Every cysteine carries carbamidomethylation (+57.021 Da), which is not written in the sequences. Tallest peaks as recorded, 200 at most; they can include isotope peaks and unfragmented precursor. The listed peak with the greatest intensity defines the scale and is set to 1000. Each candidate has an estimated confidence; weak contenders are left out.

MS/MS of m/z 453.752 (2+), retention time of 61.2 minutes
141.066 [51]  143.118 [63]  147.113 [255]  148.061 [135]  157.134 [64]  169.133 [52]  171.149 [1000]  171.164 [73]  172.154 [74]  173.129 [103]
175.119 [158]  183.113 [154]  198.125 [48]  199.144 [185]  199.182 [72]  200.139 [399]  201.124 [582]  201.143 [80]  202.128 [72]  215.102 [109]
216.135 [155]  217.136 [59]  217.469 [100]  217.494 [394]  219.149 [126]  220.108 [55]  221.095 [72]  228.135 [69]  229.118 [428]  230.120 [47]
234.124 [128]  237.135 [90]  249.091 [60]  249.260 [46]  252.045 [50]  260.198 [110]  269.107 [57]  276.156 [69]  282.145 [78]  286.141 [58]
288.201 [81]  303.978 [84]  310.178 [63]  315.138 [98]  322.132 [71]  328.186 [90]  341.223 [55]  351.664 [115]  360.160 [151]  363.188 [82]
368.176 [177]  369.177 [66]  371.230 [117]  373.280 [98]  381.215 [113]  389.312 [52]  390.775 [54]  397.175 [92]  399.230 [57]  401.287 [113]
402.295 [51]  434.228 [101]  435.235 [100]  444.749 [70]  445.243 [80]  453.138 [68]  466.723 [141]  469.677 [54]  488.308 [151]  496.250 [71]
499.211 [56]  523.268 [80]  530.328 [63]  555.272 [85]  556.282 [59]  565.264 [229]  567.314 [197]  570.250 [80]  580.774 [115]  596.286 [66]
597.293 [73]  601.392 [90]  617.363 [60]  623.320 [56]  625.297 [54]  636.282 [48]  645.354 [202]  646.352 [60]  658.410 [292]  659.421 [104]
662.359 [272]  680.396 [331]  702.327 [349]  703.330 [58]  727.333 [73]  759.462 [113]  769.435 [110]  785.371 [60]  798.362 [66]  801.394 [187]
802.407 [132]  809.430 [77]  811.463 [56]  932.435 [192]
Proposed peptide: M(+15.99)TGLDLLK
Certainty: strong, 90%
Explained intensity: 12%; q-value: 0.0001; Source protein: Small ribosomal subunit protein mS22 (MRPS22, P82649); Taxon: Bos taurus; Precursor neutral mass: 905.489 Da; Stretches of unproven order: none
Matched peaks: 147.113 y1 +K | 260.198 y2 +L | 373.280 y3 +L | 488.308 y4 +D | 601.392 y5 +L | 658.410 y6 +G | 759.462 y7 +T | 249.091 b2 +M(+15.99)T | 371.230 y7-H2O++ | 221.095 a2 | 444.749 parent-H2O++ | 445.243 parent-NH3++
Probably mixed in: VVDLMVHMASKE, charge 3, m/z 453.57; its peaks: 148.061 y1 | 199.144 b2 | 276.156 y2 | 363.188 y3 | 434.228 y4 | 565.264 y5 | 702.327 y6 | 801.394 y7 | 932.435 y8

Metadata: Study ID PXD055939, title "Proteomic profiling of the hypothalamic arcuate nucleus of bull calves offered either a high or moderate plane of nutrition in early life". The analysed material came from Bos taurus. The study asks how a high versus moderate plane of nutrition from 2 to 12 weeks of age affects the proteome of the hypothalamic arcuate nucleus in dairy bull calves, in the context of earlier reproductive development. Arcuate nucleus tissue was collected at 12 weeks of age from calves in both diet groups and analysed by label-free proteomics, alongside miRNA and mRNA sequencing. The peptides result from digestion with trypsin. Spectra were recorded on Q Exactive HF using HCD fragmentation.